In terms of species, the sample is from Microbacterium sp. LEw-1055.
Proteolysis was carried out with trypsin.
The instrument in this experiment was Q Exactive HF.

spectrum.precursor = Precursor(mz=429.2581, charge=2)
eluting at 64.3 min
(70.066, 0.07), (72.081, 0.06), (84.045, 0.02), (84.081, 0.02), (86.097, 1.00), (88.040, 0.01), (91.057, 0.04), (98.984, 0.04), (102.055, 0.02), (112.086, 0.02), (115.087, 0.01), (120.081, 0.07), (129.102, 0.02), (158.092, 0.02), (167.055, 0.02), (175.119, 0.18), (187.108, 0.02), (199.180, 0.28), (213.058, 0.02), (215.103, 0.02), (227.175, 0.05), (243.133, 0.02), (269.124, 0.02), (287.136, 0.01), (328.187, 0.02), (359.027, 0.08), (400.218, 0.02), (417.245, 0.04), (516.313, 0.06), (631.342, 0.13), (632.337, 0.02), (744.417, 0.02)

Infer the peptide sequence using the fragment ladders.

The precursor is at m/z 429.2581, its charge is 2+, and its neutral mass is 856.502 Da.

y series, reading in from the C-terminus, initial value water plus a proton (19.018):
y1 175.119: +156.101 = R
y3 417.245: +242.126 = maybe E + L/I, or K + N; order not shown
y4 516.313: +99.068 = V
y5 631.342: +115.029 = D
y6 744.417: +113.075 = L/I
Whole peptide (MH+) minus the last y ion: 113.09 = L/I

These steps get as far as LLDV(242.126 Da)R, leaving the gaps open. Mass does not tell L from I, so L stands for either.

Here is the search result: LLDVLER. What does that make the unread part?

Gap 242.126 -> LE (242.127)
The peptide's calculated mass is 856.502 Da.

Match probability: 0.98
Annotated peaks:
mz,ion
86.10,imm. L/I
199.18,a2
175.12,y1
631.34,y5
72.08,imm. V
516.31,y4
227.18,b2
417.25,y3
215.10,int(DV)
187.11,int(DV-CO)
328.19,int(LDV)
84.05,imm. E-H2O
243.13,int(LE)
102.06,imm. E
400.22,y3-NH3
158.09,y1-NH3
744.42,y6
112.09,imm. R-NH3
287.14,y2-NH3
88.04,imm. D